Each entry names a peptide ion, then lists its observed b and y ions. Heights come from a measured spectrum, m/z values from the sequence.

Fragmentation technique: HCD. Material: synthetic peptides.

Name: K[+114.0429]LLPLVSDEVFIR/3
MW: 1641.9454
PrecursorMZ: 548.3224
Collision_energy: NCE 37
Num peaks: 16
175.119 26 y1
218.139 2 y3^2
283.687 3 b4^2
288.203 10 y2
356.229 9 b2
435.271 45 y3
469.313 58 b3
534.340 48 y4
566.366 21 b4
663.382 55 y5
679.450 85 b5
778.519 7 b6
865.441 100 y7
964.510 16 y8
1077.594 2 y9
1109.620 2 b9

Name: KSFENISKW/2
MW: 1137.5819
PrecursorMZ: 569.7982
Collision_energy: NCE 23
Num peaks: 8
205.097 100 y1
216.134 25 b2
333.192 25 y2
719.372 50 b6
806.404 100 b7
923.462 25 y7
934.499 100 b8
1010.494 75 y8

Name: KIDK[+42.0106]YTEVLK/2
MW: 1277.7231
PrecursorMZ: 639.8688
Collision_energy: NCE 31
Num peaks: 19
147.113 56 y1
242.186 21 b2
260.197 56 y2
357.213 16 b3
359.265 21 y3
396.219 3 b6^2
460.740 4 b7^2
488.308 6 y4
527.319 9 b4
589.356 16 y5
690.382 9 b5
752.419 23 y6
791.430 8 b6
920.472 60 b7
922.524 30 y7
1019.541 64 b8
1037.551 100 y8
1132.625 29 b9
1150.635 52 y9

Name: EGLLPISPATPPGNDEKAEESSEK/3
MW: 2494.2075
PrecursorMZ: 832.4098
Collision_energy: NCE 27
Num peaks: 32
147.113 2 y1
187.071 28 b2
276.155 1 y2
300.155 100 b3
363.187 2 y3
413.239 13 b4
450.219 6 y4
454.222 1 y8^2
510.292 5 b5
518.743 2 y9^2
579.262 4 y5
623.376 4 b6
708.305 4 y6
710.315 5 y13^2
710.408 4 b7
758.842 98 y14^2
779.342 5 y7
809.366 14 y15^2
844.884 4 y16^2
893.411 75 y17^2
907.437 2 y8
936.927 58 y18^2
993.469 6 y19^2
1036.479 5 y9
1041.995 100 y20^2
1098.537 6 y21^2
1151.506 2 y10
1322.571 4 y12
1419.623 7 y13
1516.676 39 y14
1617.724 2 y15
1785.814 2 y17

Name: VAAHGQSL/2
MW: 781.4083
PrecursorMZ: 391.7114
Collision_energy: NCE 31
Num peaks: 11
110.071 72 imm(H)
132.102 100 y1
171.113 27 b2
219.134 46 y2
379.209 33 b4
436.230 29 b5
541.273 35 y5
564.289 38 b6
612.310 15 y6
651.321 21 b7
683.347 47 y7

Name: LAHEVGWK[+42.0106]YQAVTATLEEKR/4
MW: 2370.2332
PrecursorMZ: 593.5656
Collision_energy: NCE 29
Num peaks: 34
175.119 9 y1
185.128 1 b2
303.214 20 y2
322.187 9 b3
337.695 3 y5^2
388.219 9 y6^2
397.203 7 b7^2
423.738 12 y7^2
432.257 8 y3
451.230 20 b4
470.253 7 y12^3
474.261 40 y8^2
482.256 32 b8^2
523.796 35 y9^2
526.954 8 y13^3
550.298 41 b5
559.314 80 y10^2
561.299 22 y4
563.788 6 b9^2
607.320 26 b6
623.344 59 y11^2
627.817 2 b10^2
663.336 6 b11^2
674.383 24 y5
704.875 100 y12^2
775.431 35 y6
789.928 20 y13^2
793.399 41 b7
846.468 30 y7
947.516 66 y8
963.505 43 b8
1046.584 23 y9
1117.621 32 y10
1126.568 11 b9

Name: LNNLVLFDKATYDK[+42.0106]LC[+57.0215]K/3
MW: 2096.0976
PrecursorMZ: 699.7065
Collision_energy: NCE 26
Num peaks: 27
147.113 3 y1
228.134 30 b2
307.143 7 y2
342.177 28 b3
420.228 4 y3
434.715 2 y6^2
455.261 11 b4
485.239 1 y7^2
554.330 5 b5
564.824 1 b10^2
584.805 6 y9^2
590.333 8 y4
642.319 10 y10^2
705.360 8 y5
715.853 30 y11^2
772.395 86 y12^2
821.929 100 y13^2
868.423 11 y6
878.471 30 y14^2
935.493 75 y15^2
969.471 13 y7
992.514 39 y16^2
1040.508 17 y8
1168.603 4 y9
1283.630 4 y10
1430.698 3 y11
1543.782 3 y12

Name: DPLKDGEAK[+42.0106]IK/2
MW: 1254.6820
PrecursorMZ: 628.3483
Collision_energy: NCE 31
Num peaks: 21
147.113 9 y1
213.087 15 b2
260.197 7 y2
326.171 10 b3
430.302 4 y3
454.266 7 b4
465.766 24 y8^2
498.753 3 b9^2
501.340 8 y4
522.308 10 y9^2
569.293 4 b5
570.835 100 y10^2
630.382 2 y5
687.404 19 y6
755.357 2 b7
802.430 50 y7
826.394 2 b8
930.525 37 y8
996.500 7 b9
1043.609 10 y9
1109.584 3 b10

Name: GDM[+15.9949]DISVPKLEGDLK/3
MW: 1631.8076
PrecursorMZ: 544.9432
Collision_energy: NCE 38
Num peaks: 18
147.113 66 y1
173.056 14 b2
260.197 100 y2
320.091 14 b3
375.224 2 y3
401.737 2 y7^2
432.245 23 y4
435.118 14 b4
450.263 59 y8^2
499.798 2 y9^2
561.288 30 y5
599.856 4 y11^2
657.369 7 y12^2
674.372 58 y6
802.467 20 y7
899.520 77 y8
998.588 5 y9
1085.620 10 y10

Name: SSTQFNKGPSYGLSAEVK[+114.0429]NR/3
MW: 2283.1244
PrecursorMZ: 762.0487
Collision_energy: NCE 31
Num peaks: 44
175.071 9 b2
175.119 5 y1
289.162 13 y2
315.688 3 y4^2
380.209 3 y5^2
404.178 6 b4
415.728 6 y6^2
459.244 9 y7^2
515.786 3 y8^2
517.749 2 b10^2
531.300 36 y3
544.296 4 y9^2
551.246 7 b5
599.280 1 b11^2
625.828 4 y10^2
627.791 10 b12^2
630.368 40 y4
665.289 3 b6
684.333 3 b13^2
717.870 4 y12^2
727.849 4 b14^2
746.381 6 y13^2
759.411 54 y5
763.368 1 b15^2
793.384 3 b7
810.429 7 y14^2
830.448 54 y6
850.405 8 b8
867.450 15 y15^2
917.480 100 y7
940.984 24 y16^2
947.458 2 b9
1005.014 8 y17^2
1030.564 12 y8
1034.490 9 b10
1055.537 9 y18^2
1087.585 27 y9
1197.553 3 b11
1250.649 5 y10
1254.575 10 b12
1337.681 3 y11
1367.659 2 b13
1434.734 2 y12
1491.755 4 y13

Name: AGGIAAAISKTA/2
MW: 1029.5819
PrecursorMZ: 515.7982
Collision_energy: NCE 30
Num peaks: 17
186.087 20 b3
191.103 46 y2
299.171 39 b4
319.198 37 y3
370.208 41 b5
406.230 100 y4
420.751 2 b10^2
441.246 68 b6
471.274 27 b11^2
512.283 56 b7
519.314 63 y5
590.351 80 y6
625.367 17 b8
661.388 85 y7
712.399 5 b9
732.425 24 y8
840.494 5 b10

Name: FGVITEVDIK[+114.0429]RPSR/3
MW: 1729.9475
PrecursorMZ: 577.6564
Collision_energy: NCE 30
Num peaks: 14
175.119 4 y1
205.097 21 b2
304.166 18 b3
359.204 2 y3
417.250 1 b4
435.767 13 y6^2
493.281 3 y7^2
542.815 11 y8^2
607.336 18 y9^2
647.340 1 b6
657.860 100 y10^2
714.402 97 y11^2
763.936 20 y12^2
792.447 42 y13^2

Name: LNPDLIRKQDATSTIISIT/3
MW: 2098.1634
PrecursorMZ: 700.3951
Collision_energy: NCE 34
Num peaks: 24
120.066 53 y1
228.134 100 b2
233.150 35 y2
320.182 3 y3
325.187 2 b3
440.214 9 b4
553.298 11 b5
597.336 4 b10^2
632.854 7 b11^2
666.382 9 b6
683.378 4 b12^2
726.894 6 b13^2
777.418 31 b14^2
822.483 9 b7
833.960 18 b15^2
890.502 4 b16^2
934.018 3 b17^2
950.578 2 b8
1078.637 4 b9
1193.664 7 b10
1264.701 4 b11
1365.749 2 b12
1553.828 3 b14
1666.912 2 b15

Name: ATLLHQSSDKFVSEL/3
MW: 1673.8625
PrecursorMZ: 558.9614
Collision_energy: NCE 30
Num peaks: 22
132.102 100 y1
173.092 31 b2
261.145 10 y2
286.176 5 b3
348.177 8 y3
376.208 2 b7^2
399.260 12 b4
536.319 14 b5
541.285 13 b10^2
614.820 14 b11^2
638.812 19 y11^2
664.354 14 b12^2
695.354 11 y12^2
707.870 4 b13^2
751.410 6 b7
751.896 15 y13^2
772.391 10 b14^2
802.420 12 y14^2
838.442 6 b8
953.469 10 b9
1011.499 5 y9
1139.558 4 y10